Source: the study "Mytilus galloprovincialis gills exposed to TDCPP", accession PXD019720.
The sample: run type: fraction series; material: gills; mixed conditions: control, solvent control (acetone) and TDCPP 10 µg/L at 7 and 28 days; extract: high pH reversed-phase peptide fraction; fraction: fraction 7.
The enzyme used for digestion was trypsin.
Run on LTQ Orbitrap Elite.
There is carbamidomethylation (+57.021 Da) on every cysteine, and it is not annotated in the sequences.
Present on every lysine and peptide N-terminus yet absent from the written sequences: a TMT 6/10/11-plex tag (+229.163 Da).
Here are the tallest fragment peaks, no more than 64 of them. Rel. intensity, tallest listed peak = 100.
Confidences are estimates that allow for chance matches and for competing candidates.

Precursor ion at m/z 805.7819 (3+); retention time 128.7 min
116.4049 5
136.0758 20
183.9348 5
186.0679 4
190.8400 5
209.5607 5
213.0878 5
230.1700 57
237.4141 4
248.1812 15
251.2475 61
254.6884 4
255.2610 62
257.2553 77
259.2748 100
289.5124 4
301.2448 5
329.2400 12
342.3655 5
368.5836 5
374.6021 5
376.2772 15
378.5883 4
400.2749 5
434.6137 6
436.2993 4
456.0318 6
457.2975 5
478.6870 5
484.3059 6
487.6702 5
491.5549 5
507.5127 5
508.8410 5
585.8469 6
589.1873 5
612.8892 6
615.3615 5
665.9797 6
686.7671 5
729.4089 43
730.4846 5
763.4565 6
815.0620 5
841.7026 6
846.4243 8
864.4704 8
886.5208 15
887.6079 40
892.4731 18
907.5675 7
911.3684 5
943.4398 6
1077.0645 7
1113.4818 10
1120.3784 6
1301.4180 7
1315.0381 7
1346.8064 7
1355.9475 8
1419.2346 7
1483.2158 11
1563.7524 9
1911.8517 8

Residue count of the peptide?
A total of 16 residues.

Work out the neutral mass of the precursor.
The neutral mass is 2414.324 Da, from (m/z − 1.00728) × 3.

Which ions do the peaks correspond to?
376.28 [y1 +K]; 887.61 [y4 +PGK]; 329.24 [b1 +V]; 400.27 [b2 +A]; 457.30 [b3 +G]; 615.36 [b5 +GT]; 729.41 [b6 +N]; 892.47 [b7 +Y]; 301.24 [a1]; 136.08 [Y immonium]; 230.17 [tag ion]

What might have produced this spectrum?
VAGGTNYLSCFEPGKK
Chance of being right: 99%
Runners-up: nothing close

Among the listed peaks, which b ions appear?
b1, b2, b3, b5, b6 and b7.

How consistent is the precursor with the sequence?
Theoretical m/z 805.7818; mass error +0.1 ppm.